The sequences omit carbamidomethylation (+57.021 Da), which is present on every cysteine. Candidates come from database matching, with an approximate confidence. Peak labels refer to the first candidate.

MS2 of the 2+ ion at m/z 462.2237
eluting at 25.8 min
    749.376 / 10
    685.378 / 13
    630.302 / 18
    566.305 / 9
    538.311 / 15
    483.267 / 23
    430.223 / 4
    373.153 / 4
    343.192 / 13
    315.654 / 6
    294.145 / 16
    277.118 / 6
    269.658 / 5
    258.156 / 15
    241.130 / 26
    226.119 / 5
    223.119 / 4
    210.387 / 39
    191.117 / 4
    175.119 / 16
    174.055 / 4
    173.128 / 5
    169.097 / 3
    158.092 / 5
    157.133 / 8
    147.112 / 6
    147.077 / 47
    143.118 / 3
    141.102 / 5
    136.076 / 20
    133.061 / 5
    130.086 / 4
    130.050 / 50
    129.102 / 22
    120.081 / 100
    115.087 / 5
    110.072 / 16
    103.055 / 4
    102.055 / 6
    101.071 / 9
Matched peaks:
* 147.077 = y1 +Q
* 294.145 = y2 +F
* 258.156 = b2 +TR
* 483.267 = b5 +PAG
* 630.302 = b6 +M[Oxidation]
* 315.654 = b6^2+
* 130.050 = y1-17
* 277.118 = y2-17
* 241.130 = b2-17
* 566.305 = b6-64
* 430.223 = precursor-64^2+
* 141.102 = int PA-28
* 169.097 = int PA
* 226.119 = int PAG
* 373.153 = int PAGM[Oxidation]
* 101.071 = Q immonium
* 120.081 = F immonium
Possible peptides: {"TRPAGM[Oxidation]FQ": 0.95}
Elemental formula: C39H62N12O12S | Precursor mass error: -0.3 ppm | Matched intensity: 60% | Cleavages seen: 4 of 7 | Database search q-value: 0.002 | Neutral mass: 922.433 Da

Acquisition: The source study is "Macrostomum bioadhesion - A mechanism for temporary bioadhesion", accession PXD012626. The sample under study is from Macrostomum lignano. Recorded for this sample: strain: DV1. Enzyme used for proteolysis: trypsin. Spectra from Q Exactive, fragmentation method HCD.